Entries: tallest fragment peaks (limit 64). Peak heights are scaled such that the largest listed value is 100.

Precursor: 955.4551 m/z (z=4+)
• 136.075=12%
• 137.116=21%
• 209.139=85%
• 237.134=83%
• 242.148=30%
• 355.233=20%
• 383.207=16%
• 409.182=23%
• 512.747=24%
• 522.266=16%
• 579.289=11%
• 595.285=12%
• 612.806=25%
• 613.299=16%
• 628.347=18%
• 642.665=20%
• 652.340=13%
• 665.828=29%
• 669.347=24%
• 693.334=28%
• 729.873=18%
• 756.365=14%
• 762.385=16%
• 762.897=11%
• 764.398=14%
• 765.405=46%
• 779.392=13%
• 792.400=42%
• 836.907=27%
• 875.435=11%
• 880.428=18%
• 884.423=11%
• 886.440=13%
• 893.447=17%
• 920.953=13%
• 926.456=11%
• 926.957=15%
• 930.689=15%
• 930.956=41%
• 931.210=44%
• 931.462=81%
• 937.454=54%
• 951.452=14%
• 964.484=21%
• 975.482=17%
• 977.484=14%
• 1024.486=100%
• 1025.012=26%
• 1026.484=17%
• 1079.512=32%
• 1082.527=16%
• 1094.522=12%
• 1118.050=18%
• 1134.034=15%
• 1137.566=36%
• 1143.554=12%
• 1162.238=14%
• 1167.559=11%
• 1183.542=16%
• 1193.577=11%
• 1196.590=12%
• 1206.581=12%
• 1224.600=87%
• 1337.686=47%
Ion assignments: a2 209.139, b2 237.134, y2 242.148, y3 355.233, y6²⁺ 383.207, b4 409.182, y9²⁺ 512.747, b5 522.266, b6 579.289, y11²⁺ 612.806, y11²⁺+i 613.299, y5 628.347, b13²⁺ 665.828, y12²⁺ 669.347, b7 693.334, a8 764.398, y6 765.405, b16²⁺ 779.392, b8 792.400, b17²⁺ 836.907, b9-H2O 875.435, y7 880.428, b18²⁺ 886.440, b9 893.447, b19-H3PO4²⁺ 920.953, precursor-H3PO4⁴⁺ 930.956, precursor-H3PO4⁴⁺+i 931.210, precursor-H3PO4⁴⁺+2i 931.462, y8 937.454, b10 964.484, y18-H3PO4²⁺ 975.482, b20-H3PO4²⁺ 977.484, y9 1024.486, y19-H3PO4²⁺ 1025.012, b20²⁺ 1026.484, b11 1079.512, y21-H3PO4²⁺ 1118.050, y10 1137.566, y11-H2O 1206.581, y11 1224.600, y12 1337.686
Call: HVGDLGNVTADK[+8.0142]DGVADVS[+79.9663]IEDSVISLSGDHC[+57.0215]IIGR[+10.0083]
ID confidence: secure, 99%
Chemical formula: C143[13C]12H255N40[15N]6O61PS
Calculated mass: 3817.7949 Da
Precursor error: -0.9 ppm
Explained intensity: 80%
Cleavages seen: 24 of 35
Source protein: Superoxide dismutase [Cu-Zn] (SOD1, P00441)
Protein positions: 81-116
Residues the ladder does not order: H1-V2, G3-D4, K12-D13, G14-A16, S19-I20, E21-V24, C32-I33, G35-R36

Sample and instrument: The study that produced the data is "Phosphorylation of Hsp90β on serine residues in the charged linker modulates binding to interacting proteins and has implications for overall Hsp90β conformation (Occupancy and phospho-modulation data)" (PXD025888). The sample originates from Homo sapiens. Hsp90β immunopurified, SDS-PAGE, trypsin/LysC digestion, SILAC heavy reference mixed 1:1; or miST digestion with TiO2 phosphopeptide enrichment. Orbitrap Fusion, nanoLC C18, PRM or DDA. The peptides were measured on Orbitrap Fusion.